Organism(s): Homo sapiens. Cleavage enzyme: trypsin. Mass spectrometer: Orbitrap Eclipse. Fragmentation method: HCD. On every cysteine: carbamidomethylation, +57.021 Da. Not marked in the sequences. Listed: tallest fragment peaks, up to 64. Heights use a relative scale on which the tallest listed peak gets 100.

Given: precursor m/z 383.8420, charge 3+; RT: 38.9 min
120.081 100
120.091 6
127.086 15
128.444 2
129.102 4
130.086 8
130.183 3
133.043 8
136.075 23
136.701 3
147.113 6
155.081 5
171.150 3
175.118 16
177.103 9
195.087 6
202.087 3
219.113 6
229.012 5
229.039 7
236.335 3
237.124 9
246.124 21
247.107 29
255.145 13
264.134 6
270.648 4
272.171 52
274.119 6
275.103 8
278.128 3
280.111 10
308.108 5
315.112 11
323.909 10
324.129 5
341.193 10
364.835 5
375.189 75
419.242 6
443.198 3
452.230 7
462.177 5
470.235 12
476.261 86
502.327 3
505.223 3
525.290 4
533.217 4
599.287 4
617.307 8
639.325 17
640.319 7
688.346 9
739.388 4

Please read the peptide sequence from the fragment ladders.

A precursor at m/z 383.8420 with charge 3+ means a neutral mass of 1148.504 Da.

y series from the C-terminal end, starting value H2O + H+ (19.018):
y1 147.113: +128.095 = K
y3 341.193: +194.080 = a mass that would fit G + H
y4 470.235: +129.042 = E
y5 617.307: +147.072 = F
y6 688.346: +71.039 = A
Remaining mass between the last y ion and MH+: 461.17 = a gap, left open

b-ion series, N-terminus onward, starting at 1.007 (a proton):
b2 155.081: +154.074 = a mass that would fit G + P
b3 315.112: +160.031 = C(+57.02)
b4 462.177: +147.065 = F
b5 533.217: +71.040 = A

From these steps alone: [154.074 Da]CFAFE[194.080 Da]K.

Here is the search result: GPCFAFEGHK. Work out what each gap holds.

GP accounts for the 154.074 gap (calc. 154.074).
GH accounts for the 194.080 gap (calc. 194.080).
The whole peptide comes to 1148.507 Da, against 1148.504 measured.

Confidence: 99%
Fragment assignments:
  120.08 imm F
  127.09 a2
  470.24 y4
  315.11 b3
  341.19 y3
  688.35 y6
  130.09 y1-NH3
  617.31 y5
  133.04 imm C(cam)
  452.23 y4-H2O
  147.11 y1
  364.84 y9^3
  155.08 b2
  324.13 EGH internal
  462.18 b4
  129.10 y1-H2O
  533.22 b5
  599.29 y5-H2O
  505.22 a5